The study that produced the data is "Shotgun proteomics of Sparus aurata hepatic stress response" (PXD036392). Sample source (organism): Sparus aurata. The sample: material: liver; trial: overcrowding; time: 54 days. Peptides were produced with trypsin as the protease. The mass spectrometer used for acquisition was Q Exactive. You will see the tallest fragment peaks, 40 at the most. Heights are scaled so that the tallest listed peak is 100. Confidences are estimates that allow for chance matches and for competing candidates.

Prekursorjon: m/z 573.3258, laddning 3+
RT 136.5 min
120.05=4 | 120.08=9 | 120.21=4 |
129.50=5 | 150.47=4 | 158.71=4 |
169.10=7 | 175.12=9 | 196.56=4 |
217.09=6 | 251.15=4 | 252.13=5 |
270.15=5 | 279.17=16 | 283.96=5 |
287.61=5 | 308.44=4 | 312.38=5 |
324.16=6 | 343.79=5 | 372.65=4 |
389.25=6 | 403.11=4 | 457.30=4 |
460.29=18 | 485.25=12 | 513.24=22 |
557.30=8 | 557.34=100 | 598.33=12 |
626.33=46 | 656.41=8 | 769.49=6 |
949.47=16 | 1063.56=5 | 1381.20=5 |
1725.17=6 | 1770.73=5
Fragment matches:
* 175.12 = y1 +R
* 389.25 = y3 +TL
* 460.29 = y4 +A
* 557.34 = y5 +P
* 279.17 = y5++
* 656.41 = y6 +V
* 769.49 = y7 +I
* 513.24 = b4
* 626.33 = b5 +L
* 949.47 = b8 +PPE
* 485.25 = a4
* 598.33 = a5
* 169.10 = internal PA
* 251.15 = internal LH
* 252.13 = internal PAT-H2O
* 270.15 = internal PAT
* 324.16 = internal PPE
* 120.08 = Imm-F
Peptide: DFLHLPPEIVPATLR
How sure: confident, 99%
Precursor error: -0.4 ppm
Matched intensity: 76%
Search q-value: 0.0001